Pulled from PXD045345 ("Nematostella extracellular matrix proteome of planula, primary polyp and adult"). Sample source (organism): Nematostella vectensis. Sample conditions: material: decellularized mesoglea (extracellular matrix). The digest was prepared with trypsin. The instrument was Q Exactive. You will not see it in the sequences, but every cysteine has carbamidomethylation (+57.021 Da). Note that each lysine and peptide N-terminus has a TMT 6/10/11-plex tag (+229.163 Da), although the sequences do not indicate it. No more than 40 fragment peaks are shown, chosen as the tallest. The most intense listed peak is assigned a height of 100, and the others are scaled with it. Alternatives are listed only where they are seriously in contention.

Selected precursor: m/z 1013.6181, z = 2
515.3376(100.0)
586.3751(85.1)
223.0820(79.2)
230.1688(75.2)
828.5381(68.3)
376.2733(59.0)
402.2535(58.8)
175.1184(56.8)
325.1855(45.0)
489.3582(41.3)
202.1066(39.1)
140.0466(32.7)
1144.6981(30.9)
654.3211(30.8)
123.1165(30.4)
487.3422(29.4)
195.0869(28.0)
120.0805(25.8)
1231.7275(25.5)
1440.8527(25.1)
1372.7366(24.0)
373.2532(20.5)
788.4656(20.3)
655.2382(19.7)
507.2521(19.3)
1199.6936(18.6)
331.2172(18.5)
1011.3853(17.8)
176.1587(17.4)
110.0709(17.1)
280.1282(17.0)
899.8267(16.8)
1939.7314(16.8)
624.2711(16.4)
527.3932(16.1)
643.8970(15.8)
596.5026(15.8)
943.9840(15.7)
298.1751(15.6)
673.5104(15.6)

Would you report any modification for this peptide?
The answer is no.

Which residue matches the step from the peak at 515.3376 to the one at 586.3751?
Gap of 71.0375 observed, consistent with residue mass 71.0371 for alanine (A).

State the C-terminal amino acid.
Lysine (K)

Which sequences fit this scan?
TALAPLSPFAPLEIK (prob. 99%)

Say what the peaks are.
515.3376 is b3 | 586.3751 is b4 | 230.1688 is intact tag | 828.5381 is y5 | 376.2733 is y1 | 402.2535 is b2 | 489.3582 is y2 | 487.3422 is a3 | 120.0805 is F immonium | 1440.8527 is y11 | 331.2172 is b1 | 298.1751 is internal PLS

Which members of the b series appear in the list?
b1, b2, b3 and b4.